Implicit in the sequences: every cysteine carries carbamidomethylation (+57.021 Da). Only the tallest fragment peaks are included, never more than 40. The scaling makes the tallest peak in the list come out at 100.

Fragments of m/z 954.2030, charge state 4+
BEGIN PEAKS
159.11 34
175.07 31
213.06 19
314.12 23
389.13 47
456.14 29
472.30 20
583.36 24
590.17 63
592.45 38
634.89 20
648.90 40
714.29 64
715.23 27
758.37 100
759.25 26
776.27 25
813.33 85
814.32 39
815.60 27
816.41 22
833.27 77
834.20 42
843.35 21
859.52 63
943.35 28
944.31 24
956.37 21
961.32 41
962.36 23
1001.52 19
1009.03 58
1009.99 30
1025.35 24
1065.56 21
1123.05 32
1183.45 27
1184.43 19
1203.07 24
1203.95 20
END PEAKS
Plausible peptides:
  LMRPTDVPDTGLLCDLLWSDPDKDVQGWGENDR (70%)
  IMRPTDVPDTGLLCDLLWSDPDKDVQGWGENDR (25%)
Mass alone cannot separate the I and L versions.
Peak assignments (best match): 159.11 -> imm W; 175.07 -> y1; 389.13 -> y6²⁺; 456.14 -> b8²⁺; 583.36 -> b11-H2O²⁺; 590.17 -> y5; 592.45 -> b11²⁺; 648.90 -> b12²⁺; 714.29 -> b6; 715.23 -> b6 M+1; 758.37 -> y13²⁺; 776.27 -> y6; 813.33 -> b7; 814.32 -> b7 M+1; 833.27 -> y7; 834.20 -> y7 M+1; 843.35 -> b15²⁺; 859.52 -> y15²⁺; 943.35 -> y8-H2O or y16-H2O²⁺; 956.37 -> b17²⁺; 961.32 -> y8; 962.36 -> y8 M+1; 1009.03 -> y17²⁺; 1025.35 -> b9; 1065.56 -> y18²⁺; 1123.05 -> y19²⁺; 1183.45 -> b11; 1184.43 -> b11 M+1; 1203.07 -> y20²⁺

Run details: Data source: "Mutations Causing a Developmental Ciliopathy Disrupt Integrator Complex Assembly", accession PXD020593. The study covers Drosophila melanogaster and Homo sapiens. Sample conditions: strain: S2. Proteolysis: trypsin. Instrument | Orbitrap Fusion. Low-resolution MS/MS; allow 0.5 m/z on fragment masses.